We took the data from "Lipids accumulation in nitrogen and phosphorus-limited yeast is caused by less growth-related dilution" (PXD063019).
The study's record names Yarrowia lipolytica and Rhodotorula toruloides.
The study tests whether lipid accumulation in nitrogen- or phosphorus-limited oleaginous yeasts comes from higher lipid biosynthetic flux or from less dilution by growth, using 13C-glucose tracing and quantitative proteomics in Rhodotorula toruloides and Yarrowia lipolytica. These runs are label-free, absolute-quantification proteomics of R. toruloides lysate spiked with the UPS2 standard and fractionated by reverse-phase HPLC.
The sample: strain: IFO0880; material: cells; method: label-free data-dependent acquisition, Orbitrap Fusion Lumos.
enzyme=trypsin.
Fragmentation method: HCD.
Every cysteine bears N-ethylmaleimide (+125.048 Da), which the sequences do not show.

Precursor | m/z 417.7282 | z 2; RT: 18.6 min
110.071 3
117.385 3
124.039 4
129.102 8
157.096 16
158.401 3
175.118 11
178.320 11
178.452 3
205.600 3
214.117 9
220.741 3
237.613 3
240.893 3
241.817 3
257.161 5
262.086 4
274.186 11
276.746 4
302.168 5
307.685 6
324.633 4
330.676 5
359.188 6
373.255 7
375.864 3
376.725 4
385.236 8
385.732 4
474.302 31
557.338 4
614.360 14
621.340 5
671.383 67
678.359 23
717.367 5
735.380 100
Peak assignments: 175.12 (y1+), 274.19 (y2+), 373.26 (y3+), 474.30 (y4+), 621.34 (y5+), 678.36 (y6+), 735.38 (y7+), 157.10 (b2+), 214.12 (b3+), 257.16 (y2-NH3+), 557.34 (y5-CH4SO+), 302.17 (y5-H2O++), 614.36 (y6-CH4SO+), 330.68 (y6-H2O++), 671.38 (y7-CH4SO+), 717.37 (y7-H2O+), 359.19 (y7-H2O++), 129.10 (a2+), 262.09 (int(GGM[Oxidation]))
Leading candidate: VGGM[Oxidation]TVVR
Confidence: 99%
Runners-up: n/a
Mods: oxidation on M4
Calculated monoisotopic mass: 833.4429 Da
Precursor error: -1.3 ppm
Share of listed intensity explained: 82%
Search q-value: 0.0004
Precursor neutral mass: 833.442 Da